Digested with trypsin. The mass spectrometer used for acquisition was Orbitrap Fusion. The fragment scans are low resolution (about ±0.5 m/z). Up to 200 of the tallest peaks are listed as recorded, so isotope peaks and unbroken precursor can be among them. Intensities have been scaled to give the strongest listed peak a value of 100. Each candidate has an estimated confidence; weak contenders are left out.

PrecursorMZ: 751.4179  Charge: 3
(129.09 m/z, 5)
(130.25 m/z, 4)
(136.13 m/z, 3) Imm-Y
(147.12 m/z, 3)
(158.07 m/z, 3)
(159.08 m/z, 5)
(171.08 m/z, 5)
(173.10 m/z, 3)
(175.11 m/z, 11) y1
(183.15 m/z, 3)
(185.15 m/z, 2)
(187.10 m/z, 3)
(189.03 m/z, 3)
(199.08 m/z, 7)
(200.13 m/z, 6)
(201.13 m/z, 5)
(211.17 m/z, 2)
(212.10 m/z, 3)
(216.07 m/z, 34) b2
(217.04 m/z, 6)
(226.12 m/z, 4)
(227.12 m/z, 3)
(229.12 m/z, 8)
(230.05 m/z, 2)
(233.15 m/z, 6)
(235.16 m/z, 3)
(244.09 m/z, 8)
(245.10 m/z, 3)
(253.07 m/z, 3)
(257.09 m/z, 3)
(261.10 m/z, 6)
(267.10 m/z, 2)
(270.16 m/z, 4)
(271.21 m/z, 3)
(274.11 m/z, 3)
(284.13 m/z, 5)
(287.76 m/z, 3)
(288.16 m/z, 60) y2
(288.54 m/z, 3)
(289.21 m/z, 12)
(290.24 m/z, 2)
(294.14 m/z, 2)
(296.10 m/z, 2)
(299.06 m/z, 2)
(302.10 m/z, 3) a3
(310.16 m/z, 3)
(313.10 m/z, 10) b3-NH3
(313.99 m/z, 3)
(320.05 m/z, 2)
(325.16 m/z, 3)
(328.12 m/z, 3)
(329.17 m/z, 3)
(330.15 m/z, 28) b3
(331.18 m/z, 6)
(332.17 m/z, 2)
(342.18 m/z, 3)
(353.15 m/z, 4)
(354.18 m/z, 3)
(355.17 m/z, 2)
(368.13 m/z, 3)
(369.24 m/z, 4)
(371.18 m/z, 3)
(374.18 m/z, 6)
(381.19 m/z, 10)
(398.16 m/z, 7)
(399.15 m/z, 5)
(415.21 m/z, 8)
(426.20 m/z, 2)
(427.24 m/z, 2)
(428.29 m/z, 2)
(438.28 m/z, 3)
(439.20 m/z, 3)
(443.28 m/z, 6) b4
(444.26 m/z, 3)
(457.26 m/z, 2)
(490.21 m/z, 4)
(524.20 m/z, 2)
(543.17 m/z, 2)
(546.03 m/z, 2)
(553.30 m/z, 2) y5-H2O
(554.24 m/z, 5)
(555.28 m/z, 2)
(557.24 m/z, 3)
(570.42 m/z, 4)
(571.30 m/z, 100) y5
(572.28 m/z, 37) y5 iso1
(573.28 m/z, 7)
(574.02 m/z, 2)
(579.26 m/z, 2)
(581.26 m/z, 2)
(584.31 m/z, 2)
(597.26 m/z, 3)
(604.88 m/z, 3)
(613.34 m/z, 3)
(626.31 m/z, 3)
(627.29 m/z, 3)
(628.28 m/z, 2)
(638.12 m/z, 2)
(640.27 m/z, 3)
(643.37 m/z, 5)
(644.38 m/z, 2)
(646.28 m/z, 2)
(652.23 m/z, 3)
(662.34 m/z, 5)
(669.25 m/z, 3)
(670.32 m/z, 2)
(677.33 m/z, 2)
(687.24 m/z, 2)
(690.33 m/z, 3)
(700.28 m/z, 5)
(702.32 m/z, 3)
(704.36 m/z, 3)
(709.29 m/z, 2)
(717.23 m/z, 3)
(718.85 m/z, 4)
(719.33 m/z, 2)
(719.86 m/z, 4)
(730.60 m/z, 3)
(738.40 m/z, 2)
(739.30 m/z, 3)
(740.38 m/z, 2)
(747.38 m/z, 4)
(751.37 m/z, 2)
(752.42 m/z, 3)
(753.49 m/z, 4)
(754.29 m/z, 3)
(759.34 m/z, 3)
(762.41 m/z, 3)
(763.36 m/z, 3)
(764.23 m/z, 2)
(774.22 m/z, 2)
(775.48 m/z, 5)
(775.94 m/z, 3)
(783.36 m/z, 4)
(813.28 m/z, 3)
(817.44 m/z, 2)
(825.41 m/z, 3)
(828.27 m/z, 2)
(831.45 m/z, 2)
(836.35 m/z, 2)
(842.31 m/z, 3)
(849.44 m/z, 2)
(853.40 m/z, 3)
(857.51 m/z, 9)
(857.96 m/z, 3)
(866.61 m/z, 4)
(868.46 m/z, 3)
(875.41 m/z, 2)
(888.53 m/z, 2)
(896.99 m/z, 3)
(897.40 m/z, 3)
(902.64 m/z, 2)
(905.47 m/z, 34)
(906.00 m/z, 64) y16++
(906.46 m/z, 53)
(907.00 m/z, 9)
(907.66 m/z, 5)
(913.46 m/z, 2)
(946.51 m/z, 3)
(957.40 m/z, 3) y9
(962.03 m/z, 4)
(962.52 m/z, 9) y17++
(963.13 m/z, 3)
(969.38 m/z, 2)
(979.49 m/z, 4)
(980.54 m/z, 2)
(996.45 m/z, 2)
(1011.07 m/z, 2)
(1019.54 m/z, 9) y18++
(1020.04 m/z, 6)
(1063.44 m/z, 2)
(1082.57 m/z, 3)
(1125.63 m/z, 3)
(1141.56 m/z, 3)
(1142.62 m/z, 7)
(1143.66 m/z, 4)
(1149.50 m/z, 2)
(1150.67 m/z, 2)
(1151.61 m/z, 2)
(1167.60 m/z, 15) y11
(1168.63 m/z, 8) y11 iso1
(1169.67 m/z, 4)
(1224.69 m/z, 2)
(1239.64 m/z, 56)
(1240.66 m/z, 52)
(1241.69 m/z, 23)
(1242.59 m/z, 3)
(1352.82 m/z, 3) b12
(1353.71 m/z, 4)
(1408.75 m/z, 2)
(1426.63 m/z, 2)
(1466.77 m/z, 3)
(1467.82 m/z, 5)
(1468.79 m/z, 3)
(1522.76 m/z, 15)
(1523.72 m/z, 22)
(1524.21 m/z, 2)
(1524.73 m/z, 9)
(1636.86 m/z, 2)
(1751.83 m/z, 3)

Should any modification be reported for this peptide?
No reportable modification.

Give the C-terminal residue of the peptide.
The residue is arginine (R).

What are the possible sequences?
TNNLPYILRPLGTLDPADLR (prob. 0.99)

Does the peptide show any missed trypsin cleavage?
It has none.

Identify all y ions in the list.
y1, y2, y5, y9, y11, y16, y17 and y18.